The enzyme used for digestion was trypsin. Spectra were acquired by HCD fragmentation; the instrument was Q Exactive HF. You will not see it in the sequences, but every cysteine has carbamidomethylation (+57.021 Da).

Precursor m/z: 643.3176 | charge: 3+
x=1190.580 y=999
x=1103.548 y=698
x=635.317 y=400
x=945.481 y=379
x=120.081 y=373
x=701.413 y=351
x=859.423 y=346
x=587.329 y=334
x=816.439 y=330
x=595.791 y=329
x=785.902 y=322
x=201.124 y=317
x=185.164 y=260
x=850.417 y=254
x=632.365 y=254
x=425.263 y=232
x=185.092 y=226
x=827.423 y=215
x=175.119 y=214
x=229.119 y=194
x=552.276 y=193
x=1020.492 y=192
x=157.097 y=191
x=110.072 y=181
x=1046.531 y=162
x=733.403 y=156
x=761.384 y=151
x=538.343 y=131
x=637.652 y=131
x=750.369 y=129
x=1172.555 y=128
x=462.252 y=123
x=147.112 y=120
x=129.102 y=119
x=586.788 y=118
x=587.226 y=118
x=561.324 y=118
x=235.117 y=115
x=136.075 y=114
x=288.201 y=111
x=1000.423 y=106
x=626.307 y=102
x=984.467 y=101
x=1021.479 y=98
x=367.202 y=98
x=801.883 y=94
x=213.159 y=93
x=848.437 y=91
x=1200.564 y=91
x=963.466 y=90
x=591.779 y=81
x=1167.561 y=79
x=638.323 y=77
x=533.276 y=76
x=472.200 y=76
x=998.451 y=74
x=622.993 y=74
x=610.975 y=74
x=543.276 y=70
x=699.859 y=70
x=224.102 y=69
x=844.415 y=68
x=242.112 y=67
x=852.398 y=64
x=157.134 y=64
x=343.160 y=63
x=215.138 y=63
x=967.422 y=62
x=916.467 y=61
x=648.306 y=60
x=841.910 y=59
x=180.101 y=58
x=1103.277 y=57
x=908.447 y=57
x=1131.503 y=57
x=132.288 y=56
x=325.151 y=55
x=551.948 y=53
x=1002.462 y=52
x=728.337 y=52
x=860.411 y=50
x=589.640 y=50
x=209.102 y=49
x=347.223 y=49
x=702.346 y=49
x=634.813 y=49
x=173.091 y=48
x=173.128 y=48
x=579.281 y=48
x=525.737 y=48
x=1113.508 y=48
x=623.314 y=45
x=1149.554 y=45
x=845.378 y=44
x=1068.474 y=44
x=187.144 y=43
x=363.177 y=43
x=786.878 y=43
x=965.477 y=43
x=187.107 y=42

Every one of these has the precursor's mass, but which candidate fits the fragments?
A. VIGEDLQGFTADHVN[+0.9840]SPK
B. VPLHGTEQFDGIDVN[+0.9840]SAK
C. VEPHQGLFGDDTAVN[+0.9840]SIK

The answer is C, VEPHQGLFGDDTAVN[+0.9840]SIK.

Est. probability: 98%
Explained peaks: y1 (147.112), y3 (347.223), y4 (462.252), y5 (561.324), y6 (632.365), y7 (733.403), y7 2+ (367.202), y8 (848.437), y9 (963.466), y10 (1020.492), y11 (1167.561), y15 2+ (801.883), y16 2+ (850.417), b2 (229.119), b6 (648.306), b7 (761.384), b8 (908.447), b9 (965.477), y1-H2O (129.102), y10-H2O (1002.462), y11-H2O (1149.554), y16-NH3 2+ (841.910), a2 (201.124), precursor-NH3 3+ (637.652), int. PHQ (363.177), int. PHQGL (533.276), H immonium (110.072), F immonium (120.081)